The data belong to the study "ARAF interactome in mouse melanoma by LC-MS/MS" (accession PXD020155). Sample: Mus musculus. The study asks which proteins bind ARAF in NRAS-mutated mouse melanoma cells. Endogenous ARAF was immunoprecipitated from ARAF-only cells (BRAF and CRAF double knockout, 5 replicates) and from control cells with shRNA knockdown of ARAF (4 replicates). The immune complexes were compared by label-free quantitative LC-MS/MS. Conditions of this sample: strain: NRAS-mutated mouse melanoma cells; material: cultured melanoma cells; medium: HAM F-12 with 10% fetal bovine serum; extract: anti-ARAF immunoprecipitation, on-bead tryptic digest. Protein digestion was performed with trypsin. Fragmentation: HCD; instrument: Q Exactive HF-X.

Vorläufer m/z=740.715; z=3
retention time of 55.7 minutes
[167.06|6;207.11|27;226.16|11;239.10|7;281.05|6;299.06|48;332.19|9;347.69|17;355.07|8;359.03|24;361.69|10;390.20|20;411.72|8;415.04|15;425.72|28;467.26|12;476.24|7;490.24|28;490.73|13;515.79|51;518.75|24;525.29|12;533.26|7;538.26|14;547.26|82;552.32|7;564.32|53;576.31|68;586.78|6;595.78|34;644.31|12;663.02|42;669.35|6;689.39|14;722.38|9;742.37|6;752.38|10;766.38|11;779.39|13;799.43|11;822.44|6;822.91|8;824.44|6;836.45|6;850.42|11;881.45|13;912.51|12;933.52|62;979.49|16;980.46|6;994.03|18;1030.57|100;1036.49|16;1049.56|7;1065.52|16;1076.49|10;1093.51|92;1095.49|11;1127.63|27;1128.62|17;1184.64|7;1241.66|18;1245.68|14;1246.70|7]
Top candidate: HNRSNIGAEGGPPPFLPFGQK (very high)
Modifications: none
Elemental formula: C100H150N30O28
Monoisotopic mass: 2219.1236 Da
Share of listed intensity explained: 69%
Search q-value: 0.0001
Observed mass: 2219.123 Da
Explained peaks:
332.19  y3
361.69  b6++
390.20  b7++
425.72  b8++
467.26  y8++
490.24  b9++
515.79  y9++
518.75  b10++
538.26  b11-H2O++
547.26  b11++
552.32  internal PPPFL
564.32  y10++
576.31  y5
586.78  b12-H2O++
595.78  b12++
644.31  b13++
689.39  y6
722.38  b6
766.38  b15++
779.39  b7
822.44  a8
822.91  b16++
836.45  y7
850.42  b8
933.52  y8
979.49  b9
1030.57  y9
1036.49  b10
1065.52  a11
1076.49  b11-NH3
1093.51  b11
1127.63  y10
1184.64  y11
1241.66  y12